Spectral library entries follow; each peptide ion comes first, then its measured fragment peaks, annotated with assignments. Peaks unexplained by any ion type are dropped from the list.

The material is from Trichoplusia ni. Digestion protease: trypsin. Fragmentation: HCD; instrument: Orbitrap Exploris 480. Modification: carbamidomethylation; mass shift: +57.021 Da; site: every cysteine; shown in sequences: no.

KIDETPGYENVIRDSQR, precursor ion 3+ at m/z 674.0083
889.925,100 = y15²⁺;717.365,84 = y12²⁺;946.467,49 = y16²⁺;832.411,44 = y14²⁺;767.890,29 = y13²⁺;
390.212,21 = y3;708.854,14 = y12-NH3²⁺;175.120,13 = y1;494.273,10 = y8²⁺;668.341,9 = precursor-NH3³⁺;
823.906,9 = y14-H2O²⁺ iso1;881.416,8 = y15-NH3²⁺;242.188,7 = b2;357.215,6 = b3;823.399,6 = y14-H2O²⁺;
214.192,6 = a2;1416.686,5 = y12-NH3;757.400,5 = y6-NH3;505.239,5 = y4;668.009,5 = precursor-H2O³⁺;
245.078,5 = internal-DE;224.177,4 = b2-H2O;569.296,4 = b5-H2O;644.313,4 = y5-NH3;759.877,4 = y13-NH3²⁺ iso1;
559.310,4 = a5;225.161,4 = b2-NH3;136.076,4 = imm Y;1099.550,4 = y9-NH3;587.308,4 = b5;
759.377,4 = y13-NH3²⁺;458.262,4 = a4;486.259,4 = b4;970.512,3 = y8-NH3;880.914,3 = y15-H2O²⁺;
937.459,3 = y16-H2O²⁺;1319.646,3 = y11-NH3;358.163,3 = internal-IDE;346.126,3 = internal-DET;741.377,2 = b7;
199.109,2 = internal-TP;155.082,2 = internal-PG;447.190,2 = internal-PGYE;229.119,2 = internal-ID
Probability: 99%

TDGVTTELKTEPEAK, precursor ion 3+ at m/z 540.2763
129.103,100 = y1-H2O;217.083,71 = b2;444.247,61 = y4;218.151,58 = y2;189.088,55 = a2;
623.834,53 = y11²⁺;674.337,44 = y6;802.436,40 = y7;701.879,36 = y13²⁺;147.114,36 = y1;
274.105,33 = b3;1044.561,28 = y9;915.520,28 = y8;759.394,28 = y14²⁺;130.087,26 = y1-NH3;
314.137,19 = internal-TTE-H2O;185.093,18 = internal-TT-H2O;1145.610,18 = y10;157.098,16 = internal-GV;1246.659,16 = y11;
203.104,15 = internal-TT;173.057,12 = internal-DG;513.781,12 = y9-H2O²⁺;298.142,10 = internal-PEA;227.104,10 = internal-EP;
355.163,9 = b4-H2O;332.148,9 = internal-TTE;145.062,9 = internal-DG-CO;458.264,8 = y8²⁺;200.141,8 = y2-H2O;
258.147,7 = internal-GVT;175.109,7 = internal-TT-CO;750.386,7 = y14-H2O²⁺;231.099,6 = internal-TE;272.125,6 = internal-DGV;
656.328,6 = y6-H2O;472.281,6 = internal-TELK;242.188,5 = internal-LK;785.416,5 = y7-NH3;201.125,5 = y2-NH3;
1026.556,5 = y9-H2O
Probability: 99%